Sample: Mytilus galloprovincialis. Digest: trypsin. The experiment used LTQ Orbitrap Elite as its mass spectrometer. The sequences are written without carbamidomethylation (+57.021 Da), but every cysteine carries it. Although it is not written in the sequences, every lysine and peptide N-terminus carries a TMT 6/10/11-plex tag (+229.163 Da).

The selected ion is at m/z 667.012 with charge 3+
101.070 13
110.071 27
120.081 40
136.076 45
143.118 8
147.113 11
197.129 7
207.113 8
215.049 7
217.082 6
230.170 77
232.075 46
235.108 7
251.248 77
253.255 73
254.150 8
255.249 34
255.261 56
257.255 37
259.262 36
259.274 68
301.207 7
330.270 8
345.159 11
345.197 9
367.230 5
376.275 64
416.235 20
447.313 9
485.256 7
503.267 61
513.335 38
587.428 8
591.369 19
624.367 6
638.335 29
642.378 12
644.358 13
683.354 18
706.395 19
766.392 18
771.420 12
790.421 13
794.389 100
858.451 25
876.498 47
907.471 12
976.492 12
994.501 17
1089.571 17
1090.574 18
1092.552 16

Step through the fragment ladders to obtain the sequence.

The precursor's neutral mass is 1998.014 Da, given m/z 667.012 and charge 3+.

Reading the y ions from the C-terminus, with water plus a proton (19.018) as the start:
y1 376.275: +357.257 = K(+229.16)
y2 513.335: +137.060 = H
y3 642.378: +129.043 = E
y4 771.420: +129.042 = E
y5 858.451: +87.031 = S
y7 1092.552: +234.101 = a gap that fits A + Y, or F + S, or H + P (order open)
The whole peptide (MH+) lies 906.47 above the last y ion, matching an unresolved gap

b series (read from the N-terminus; start 1.007, a proton):
b1 301.207: +300.200 = A with the terminal +229.16
b2 416.235: +115.028 = D
b3 503.267: +87.032 = S
b5 794.389: +291.122 = a gap that fits Q + Y (order open)
b6 907.471: +113.082 = L/I
b7 994.501: +87.030 = S

Joining the ladders at b 994.501 and y 858.451: 147.08 = F

From these steps alone: ADS[gap 291.122]LSFSEEHK. L = Leu or Ile.

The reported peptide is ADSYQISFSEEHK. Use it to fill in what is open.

The gap of 291.122 is YQ, calculated 291.122.
Peptide mass: 1998.010 Da (calculated).

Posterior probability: 0.99
Assigned peaks: immonium Q = 101.070; immonium H = 110.071; immonium F = 120.081; immonium Y = 136.076; tag ion = 230.170; b1 = 301.207; y1 = 376.275; b2 = 416.235; b3-H2O = 485.256; b3 = 503.267; y2 = 513.335; y3-H2O = 624.367; y3 = 642.378; a5 = 766.392; y4 = 771.420; b5 = 794.389; y5 = 858.451; b6 = 907.471; b7-H2O = 976.492; b7 = 994.501; y7 = 1092.552